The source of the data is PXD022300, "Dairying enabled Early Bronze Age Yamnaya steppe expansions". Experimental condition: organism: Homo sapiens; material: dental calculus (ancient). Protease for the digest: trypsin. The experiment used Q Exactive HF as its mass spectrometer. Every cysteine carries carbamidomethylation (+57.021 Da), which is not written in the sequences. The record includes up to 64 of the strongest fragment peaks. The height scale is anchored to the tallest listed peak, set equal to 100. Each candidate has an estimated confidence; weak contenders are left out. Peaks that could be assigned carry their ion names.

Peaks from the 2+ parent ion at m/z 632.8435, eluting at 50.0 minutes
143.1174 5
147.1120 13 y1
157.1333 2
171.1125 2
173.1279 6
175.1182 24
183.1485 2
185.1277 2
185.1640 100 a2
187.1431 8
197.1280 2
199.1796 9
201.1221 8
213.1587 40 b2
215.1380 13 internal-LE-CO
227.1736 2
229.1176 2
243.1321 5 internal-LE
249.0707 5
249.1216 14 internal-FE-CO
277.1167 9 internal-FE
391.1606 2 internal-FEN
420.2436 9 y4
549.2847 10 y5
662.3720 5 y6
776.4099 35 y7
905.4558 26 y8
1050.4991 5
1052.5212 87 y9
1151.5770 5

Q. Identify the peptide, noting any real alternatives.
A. LVFENLESSVK - confident, 99%

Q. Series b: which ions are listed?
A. b2.